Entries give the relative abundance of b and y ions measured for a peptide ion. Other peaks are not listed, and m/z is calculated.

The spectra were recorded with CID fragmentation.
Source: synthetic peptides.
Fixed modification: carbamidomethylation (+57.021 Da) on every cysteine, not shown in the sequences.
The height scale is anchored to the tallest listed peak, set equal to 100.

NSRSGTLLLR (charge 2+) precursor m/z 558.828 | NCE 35
175.119	41	y_1
202.082	5	b_2
288.203	16	y_2
302.146	1	b_6^2
308.213	3	y_5^2
358.183	21	b_3
380.240	2	y_7^2
401.287	26	y_3
415.230	11	b_8^2
445.215	11	b_4
458.290	13	y_8^2
501.806	19	y_9^2
502.237	19	b_5
514.371	24	y_4
603.284	9	b_6
615.419	17	y_5
672.440	41	y_6
716.369	44	b_7
759.472	100	y_7
829.453	86	b_8
915.573	12	y_8
942.537	91	b_9
1002.605	1	y_9

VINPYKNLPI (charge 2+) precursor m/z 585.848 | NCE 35
213.160	9	b_2
229.155	46	y_2
327.203	20	b_3
342.239	2	y_3
358.211	1	b_6^2
374.224	1	y_6^2
415.232	1	b_7^2
422.750	3	y_7^2
424.255	1	b_4
456.282	1	y_4
479.771	60	y_8^2
520.300	20	b_9^2
536.313	2	y_9^2
587.319	1	b_5
715.414	2	b_6
747.440	2	y_6
829.457	3	b_7
844.493	56	y_7
942.541	100	b_8
958.536	34	y_8
1039.594	1	b_9
1071.620	1	y_9

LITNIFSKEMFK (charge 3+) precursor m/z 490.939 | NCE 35
147.113	1	y_1
213.114	1	y_3^2
227.175	6	b_2
277.636	1	y_4^2
294.181	1	y_2
328.223	1	b_3
341.683	1	y_5^2
385.199	1	y_6^2
425.222	1	y_3
442.266	1	b_4
459.276	1	b_8^2
515.276	1	y_8^2
523.798	1	b_9^2
554.264	1	y_4
555.350	1	b_5
572.297	2	y_9^2
589.318	1	b_10^2
622.821	100	y_10^2
662.852	1	b_11^2
679.363	8	y_11^2
682.359	1	y_5
702.419	1	b_6
769.391	1	y_6
789.451	1	b_7
916.460	1	y_7
917.545	1	b_8
1029.544	1	y_8
1046.588	1	b_9
1143.587	1	y_9
1177.629	1	b_10

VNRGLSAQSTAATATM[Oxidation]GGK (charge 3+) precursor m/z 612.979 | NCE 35
204.134	1	y_2
204.599	1	y_4^2
214.119	1	b_2
214.124	1	b_4^2
255.123	1	y_5^2
261.156	8	y_3
290.642	1	y_6^2
314.182	1	b_6^2
341.165	4	y_7^2
349.701	2	b_7^2
370.220	7	b_3
376.684	3	y_8^2
408.191	15	y_4
412.203	4	y_9^2
413.730	20	b_8^2
427.241	3	b_4
457.246	12	b_9^2
462.726	7	y_10^2
506.242	5	y_11^2
507.770	40	b_10^2
509.239	61	y_5
540.325	8	b_5
543.289	94	b_11^2
570.272	33	y_12^2
578.807	76	b_12^2
580.276	64	y_6
627.357	5	b_6
629.331	27	b_13^2
664.849	37	b_14^2
681.324	75	y_7
698.394	13	b_7
705.848	1	y_15^2
715.373	14	b_15^2
734.359	31	y_16^2
752.361	100	y_8
788.891	18	b_16^2
812.410	4	y_17^2
817.402	6	b_17^2
823.398	42	y_9
826.453	17	b_8
845.912	12	b_18^2
869.431	3	y_18^2
913.485	6	b_9
924.445	11	y_10
1011.478	9	y_11
1014.533	5	b_10
1085.570	5	b_11
1139.536	1	y_12
1156.607	2	b_12

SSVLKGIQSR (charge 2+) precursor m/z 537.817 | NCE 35
175.071	2	b_2
175.119	2	y_1
258.163	1	b_5^2
262.151	2	y_2
274.140	18	b_3
343.216	1	b_7^2
344.709	7	y_6^2
387.224	11	b_4
390.210	8	y_3
401.251	15	y_7^2
407.245	1	b_8^2
450.761	15	b_9^2
450.785	15	y_8^2
494.301	4	y_9^2
503.294	7	y_4
515.319	2	b_5
560.315	100	y_5
572.340	3	b_6
685.424	3	b_7
688.410	43	y_6
801.494	17	y_7
813.483	2	b_8
900.515	2	b_9
900.562	2	y_8

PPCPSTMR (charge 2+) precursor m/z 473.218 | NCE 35
175.119	7	y_1
195.113	4	b_2
296.150	3	y_5^2
306.159	2	y_2
355.143	11	b_3
376.165	24	y_6^2
407.207	3	y_3
424.691	100	y_7^2
452.196	2	b_4
494.239	6	y_4
539.228	1	b_5
591.292	80	y_5
640.276	3	b_6
751.323	22	y_6
771.316	7	b_7
848.375	24	y_7

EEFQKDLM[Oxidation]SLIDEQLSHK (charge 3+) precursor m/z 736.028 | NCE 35
259.092	5	b_2
284.172	6	y_2
371.198	15	y_6^2
371.204	15	y_3
389.174	2	b_6^2
406.161	6	b_3
428.712	12	y_7^2
445.716	6	b_7^2
484.288	11	y_4
485.254	19	y_8^2
519.234	8	b_8^2
534.219	13	b_4
562.750	10	b_9^2
585.312	14	y_10^2
612.346	21	y_5
619.292	21	b_10^2
658.829	20	y_11^2
662.314	14	b_5
675.834	11	b_11^2
741.389	13	y_6
772.885	17	y_13^2
777.341	10	b_6
797.869	5	b_13^2
836.932	19	y_14^2
856.416	100	y_7
890.425	17	b_7
900.962	34	y_15^2
918.440	18	b_15^2
961.956	9	b_16^2
969.500	73	y_8
974.496	32	y_16^2
1030.486	34	b_17^2
1037.461	8	b_8
1082.584	11	y_9
1124.493	6	b_9
1169.616	17	y_10
1237.577	9	b_10
1316.651	1	y_11
1350.661	1	b_11
1429.736	1	y_12
1465.688	3	b_12
1594.730	1	b_13
1835.873	1	b_15

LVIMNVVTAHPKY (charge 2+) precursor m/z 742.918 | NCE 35
213.160	4	b_2
310.176	10	y_2
326.244	12	b_3
407.229	63	y_3
408.224	9	y_7^2
457.284	4	b_4
514.780	5	y_9^2
539.807	4	b_10^2
544.288	22	y_4
571.327	9	b_5
580.300	21	y_10^2
588.334	1	b_11^2
615.325	20	y_5
636.842	93	y_11^2
652.381	14	b_12^2
670.396	23	b_6
686.376	8	y_12^2
716.373	61	y_6
769.464	7	b_7
815.441	100	y_7
870.512	5	b_8
914.509	33	y_8
941.549	13	b_9
1028.552	70	y_9
1078.608	87	b_10
1159.593	47	y_10
1175.661	3	b_11
1272.677	28	y_11
1303.755	1	b_12
1371.745	1	y_12

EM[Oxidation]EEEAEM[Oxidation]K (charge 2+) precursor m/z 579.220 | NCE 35
247.618	1	y_4^2
277.085	4	b_2
294.148	30	y_2
312.139	1	y_5^2
376.660	2	y_6^2
406.128	6	b_3
423.191	40	y_3
441.181	9	y_7^2
494.228	100	y_4
514.699	4	y_8^2
535.170	14	b_4
623.271	65	y_5
664.213	7	b_5
735.250	7	b_6
752.313	37	y_6
864.293	9	b_7
881.356	40	y_7
1011.328	4	b_8
1028.391	1	y_8

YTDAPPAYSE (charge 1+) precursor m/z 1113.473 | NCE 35
380.145	1	b_3
398.156	1	y_3
451.182	1	b_4
469.193	1	y_4
548.235	2	b_5
566.246	4	y_5
645.288	5	b_6
663.298	100	y_6
716.325	8	b_7
734.336	9	y_7
849.362	2	y_8
879.388	42	b_8
950.410	1	y_9
966.420	11	b_9

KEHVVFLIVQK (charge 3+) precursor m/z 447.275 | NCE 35
147.113	3	y_1
187.624	1	y_3^2
244.166	4	y_4^2
247.640	9	b_4^2
258.145	5	b_2
275.171	21	y_2
297.174	77	b_5^2
300.708	8	y_5^2
370.708	37	b_6^2
374.240	69	y_3
374.242	69	y_6^2
395.204	21	b_3
423.776	11	y_7^2
427.250	41	b_7^2
473.310	2	y_8^2
483.792	26	b_8^2
487.324	62	y_4
494.272	40	b_4
533.326	5	b_9^2
541.840	3	y_9^2
593.341	25	b_5
597.356	10	b_10^2
600.408	38	y_5
606.361	6	y_10^2
740.409	7	b_6
747.476	100	y_6
846.545	6	y_7
853.493	6	b_7
945.613	1	y_8
966.577	1	b_8
1065.646	1	b_9